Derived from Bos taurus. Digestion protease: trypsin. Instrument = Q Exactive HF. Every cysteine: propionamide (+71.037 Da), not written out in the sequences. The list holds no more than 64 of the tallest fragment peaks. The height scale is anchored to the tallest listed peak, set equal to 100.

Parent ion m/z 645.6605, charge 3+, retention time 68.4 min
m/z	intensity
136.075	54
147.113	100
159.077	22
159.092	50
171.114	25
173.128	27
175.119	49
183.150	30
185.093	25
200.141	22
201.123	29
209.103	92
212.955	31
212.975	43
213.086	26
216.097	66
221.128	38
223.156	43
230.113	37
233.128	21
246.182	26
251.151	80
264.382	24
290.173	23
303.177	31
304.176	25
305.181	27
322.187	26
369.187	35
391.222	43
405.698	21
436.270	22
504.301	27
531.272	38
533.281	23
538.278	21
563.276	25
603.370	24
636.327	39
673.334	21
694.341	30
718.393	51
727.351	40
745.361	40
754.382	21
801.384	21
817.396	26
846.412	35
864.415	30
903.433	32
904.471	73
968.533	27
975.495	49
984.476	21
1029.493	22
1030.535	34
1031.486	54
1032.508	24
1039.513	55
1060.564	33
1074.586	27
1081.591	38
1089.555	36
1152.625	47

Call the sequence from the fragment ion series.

Charge 3+ and m/z 645.6605 put the neutral mass of the precursor at 1933.960 Da.

Reading the y ions from the C-terminus, with water plus a proton (19.018) as the start:
y1 147.113: +128.095 = K
y2 290.173: +143.060 = E(+14.02)
y3 391.222: +101.049 = T
y4 504.301: +113.079 = L/I
y5 603.370: +99.069 = V
y6 718.393: +115.023 = D
y7 904.471: +186.078 = W
y9 1089.555: +185.084 = a gap (could be A + N, or G + Q, in either order)
The whole peptide (MH+) lies 845.41 above the last y ion, matching an open gap

b series | from N-terminus | start H+ (1.007):
b ion 369.187: +368.180 = an open gap
b ion 745.361: +376.174 = an open gap
b ion 846.412: +101.051 = T
b ion 903.433: +57.021 = G
b ion 1031.486: +128.053 = Q

That gives {368.180}{376.174}TGQWDVLTE[Methyl]K; these steps do not settle the rest. L stands for leucine or isoleucine, which have the same mass.

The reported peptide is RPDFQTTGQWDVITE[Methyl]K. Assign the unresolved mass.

368.180 = RPD (calculated 368.181)
376.174 = FQT (calculated 376.175)
Peptide mass: 1933.953 Da (calculated).

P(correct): 90%
Peak annotations: 147.113 is y1+; 290.173 is y2+; 391.222 is y3+; 504.301 is y4+; 603.370 is y5+; 718.393 is y6+; 904.471 is y7+; 1089.555 is y9+; 369.187 is b3+; 745.361 is b6+; 846.412 is b7+; 903.433 is b8+; 1031.486 is b9+; 727.351 is b6-H2O+; 159.092 is immonium W